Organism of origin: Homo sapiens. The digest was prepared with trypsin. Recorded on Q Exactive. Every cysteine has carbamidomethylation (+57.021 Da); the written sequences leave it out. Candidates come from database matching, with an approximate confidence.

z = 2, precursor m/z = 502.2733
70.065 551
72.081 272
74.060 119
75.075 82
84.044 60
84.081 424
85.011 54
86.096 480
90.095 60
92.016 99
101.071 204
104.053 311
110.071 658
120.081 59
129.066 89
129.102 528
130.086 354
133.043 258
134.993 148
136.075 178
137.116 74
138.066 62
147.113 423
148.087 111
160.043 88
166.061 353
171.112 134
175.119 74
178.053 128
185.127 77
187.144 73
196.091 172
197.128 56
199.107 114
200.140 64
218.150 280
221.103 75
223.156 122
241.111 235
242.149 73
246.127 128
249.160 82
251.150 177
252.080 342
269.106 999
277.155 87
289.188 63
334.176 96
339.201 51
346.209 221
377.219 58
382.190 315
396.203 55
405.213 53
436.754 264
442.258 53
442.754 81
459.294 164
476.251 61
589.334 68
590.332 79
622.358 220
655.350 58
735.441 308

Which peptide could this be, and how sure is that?
MHLYLGAAK
Match confidence: confident

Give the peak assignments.
immonium K-NH3 at 84.081, immonium L/I at 86.096, int. GA-CO at 101.071, immonium M at 104.053, immonium H at 110.071, int. GA at 129.066, y1-H2O at 129.102, y1-NH3 at 130.086, immonium Y at 136.075, y1 at 147.113, int. LG at 171.112, y2-H2O at 200.140, y2 at 218.150, int. HL-CO at 223.156, a2 at 241.111, int. LGA at 242.149, int. LY-CO at 249.160, int. HL at 251.150, b2 at 269.106, int. LY at 277.155, y3 at 289.188, int. YLG at 334.176, y4 at 346.209, b3 at 382.190, int. YLGA at 405.213, y8++ at 436.754, y5 at 459.294, y6 at 622.358, y7 at 735.441

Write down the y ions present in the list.
y1, y2, y3, y4, y5, y6, y7 and y8.

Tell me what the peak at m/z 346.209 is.
The peak at m/z 346.209 is y4: the last 4 residues (GAAK), charge 1+.

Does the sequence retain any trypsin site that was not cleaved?
No, none.

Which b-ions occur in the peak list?
b2 and b3.